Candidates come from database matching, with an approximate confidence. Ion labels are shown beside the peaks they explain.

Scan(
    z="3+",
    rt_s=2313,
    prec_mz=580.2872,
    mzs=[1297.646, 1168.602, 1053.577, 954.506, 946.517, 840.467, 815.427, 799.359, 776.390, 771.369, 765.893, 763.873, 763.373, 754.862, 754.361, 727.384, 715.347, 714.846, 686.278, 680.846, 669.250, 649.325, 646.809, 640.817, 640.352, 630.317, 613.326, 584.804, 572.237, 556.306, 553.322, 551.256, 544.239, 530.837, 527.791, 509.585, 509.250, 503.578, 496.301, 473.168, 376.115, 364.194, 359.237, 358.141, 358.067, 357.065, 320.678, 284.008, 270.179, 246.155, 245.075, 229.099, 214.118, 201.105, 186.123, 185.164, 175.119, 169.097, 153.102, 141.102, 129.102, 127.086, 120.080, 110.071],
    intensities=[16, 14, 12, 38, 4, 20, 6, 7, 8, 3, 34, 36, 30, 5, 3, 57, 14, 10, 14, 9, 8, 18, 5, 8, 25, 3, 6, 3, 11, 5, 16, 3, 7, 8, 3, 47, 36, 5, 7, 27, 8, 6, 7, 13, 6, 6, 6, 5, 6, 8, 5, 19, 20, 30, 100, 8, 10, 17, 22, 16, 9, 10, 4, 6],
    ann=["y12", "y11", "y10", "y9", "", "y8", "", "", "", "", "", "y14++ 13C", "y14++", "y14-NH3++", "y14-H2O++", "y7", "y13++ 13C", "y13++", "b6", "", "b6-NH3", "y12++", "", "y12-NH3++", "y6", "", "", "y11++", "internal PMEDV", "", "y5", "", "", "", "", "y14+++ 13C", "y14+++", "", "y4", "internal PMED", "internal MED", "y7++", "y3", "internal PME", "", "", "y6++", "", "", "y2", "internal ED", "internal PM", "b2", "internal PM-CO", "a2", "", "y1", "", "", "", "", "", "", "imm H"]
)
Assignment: NVPMEDVNLSSGHIAR - 99%
Molecular formula: C72H119N23O25S
Mass error: -4.0 ppm
Intensity explained: 76%
Backbone bonds with an ion: 14 of 15
Precursor neutral mass: 1737.840 Da
Order taken from the database: N1-V2

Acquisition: Sample from Homo sapiens. Fragmentation was done with HCD.